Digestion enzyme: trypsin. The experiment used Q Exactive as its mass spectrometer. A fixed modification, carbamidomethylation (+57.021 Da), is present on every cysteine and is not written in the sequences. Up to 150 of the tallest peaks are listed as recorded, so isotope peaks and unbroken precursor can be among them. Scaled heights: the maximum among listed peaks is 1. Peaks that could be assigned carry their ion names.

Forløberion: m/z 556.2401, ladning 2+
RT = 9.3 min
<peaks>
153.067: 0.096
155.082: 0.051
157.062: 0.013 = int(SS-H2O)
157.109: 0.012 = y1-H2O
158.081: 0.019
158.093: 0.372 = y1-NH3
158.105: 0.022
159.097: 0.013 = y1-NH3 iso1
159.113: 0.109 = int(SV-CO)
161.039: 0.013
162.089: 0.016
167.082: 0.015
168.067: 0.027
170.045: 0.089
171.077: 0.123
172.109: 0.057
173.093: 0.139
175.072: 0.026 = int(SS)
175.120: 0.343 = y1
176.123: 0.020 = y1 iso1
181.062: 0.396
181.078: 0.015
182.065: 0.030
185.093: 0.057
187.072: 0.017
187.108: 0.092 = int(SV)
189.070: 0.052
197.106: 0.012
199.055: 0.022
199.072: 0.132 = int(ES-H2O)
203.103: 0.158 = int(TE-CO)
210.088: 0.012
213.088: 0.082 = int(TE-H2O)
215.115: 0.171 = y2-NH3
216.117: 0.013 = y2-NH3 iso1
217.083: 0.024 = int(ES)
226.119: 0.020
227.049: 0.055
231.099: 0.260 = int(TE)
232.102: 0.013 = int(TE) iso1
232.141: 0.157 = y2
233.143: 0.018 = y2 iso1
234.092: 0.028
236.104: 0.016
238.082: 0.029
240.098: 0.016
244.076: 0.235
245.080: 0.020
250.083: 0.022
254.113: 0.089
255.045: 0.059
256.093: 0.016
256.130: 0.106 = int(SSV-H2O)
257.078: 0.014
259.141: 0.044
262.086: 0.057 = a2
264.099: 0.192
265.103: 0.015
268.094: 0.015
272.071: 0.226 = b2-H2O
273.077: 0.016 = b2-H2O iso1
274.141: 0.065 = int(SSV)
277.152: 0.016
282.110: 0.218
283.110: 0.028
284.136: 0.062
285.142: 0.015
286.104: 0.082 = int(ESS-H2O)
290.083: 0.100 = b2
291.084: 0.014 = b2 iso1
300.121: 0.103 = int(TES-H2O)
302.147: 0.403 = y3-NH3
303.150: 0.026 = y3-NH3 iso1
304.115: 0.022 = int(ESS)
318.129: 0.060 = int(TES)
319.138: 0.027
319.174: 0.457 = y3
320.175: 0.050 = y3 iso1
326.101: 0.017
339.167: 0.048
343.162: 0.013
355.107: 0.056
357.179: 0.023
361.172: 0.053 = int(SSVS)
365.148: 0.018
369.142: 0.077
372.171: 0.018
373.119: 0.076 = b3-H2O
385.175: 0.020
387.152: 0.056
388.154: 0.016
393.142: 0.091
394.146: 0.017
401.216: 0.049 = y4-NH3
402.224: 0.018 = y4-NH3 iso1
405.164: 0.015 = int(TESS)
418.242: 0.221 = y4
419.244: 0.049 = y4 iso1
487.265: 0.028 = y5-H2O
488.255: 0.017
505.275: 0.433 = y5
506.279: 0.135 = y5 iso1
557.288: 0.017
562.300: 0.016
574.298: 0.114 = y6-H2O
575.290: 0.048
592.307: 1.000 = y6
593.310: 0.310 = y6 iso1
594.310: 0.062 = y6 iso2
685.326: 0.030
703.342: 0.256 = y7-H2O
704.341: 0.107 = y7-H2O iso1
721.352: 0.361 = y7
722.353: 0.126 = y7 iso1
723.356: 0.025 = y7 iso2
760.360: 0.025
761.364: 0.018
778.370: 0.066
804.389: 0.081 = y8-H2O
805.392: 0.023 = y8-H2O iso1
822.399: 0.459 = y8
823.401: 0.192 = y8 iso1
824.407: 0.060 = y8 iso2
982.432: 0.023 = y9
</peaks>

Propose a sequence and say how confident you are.
ECTESSVSGR
Conf.: 99%

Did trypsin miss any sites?
No.

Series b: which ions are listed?
b2.

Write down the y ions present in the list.
y1, y2, y3, y4, y5, y6, y7, y8 and y9.

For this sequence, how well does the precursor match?
The calculated m/z equals 556.2379; accordingly, the error equals +4.0 ppm.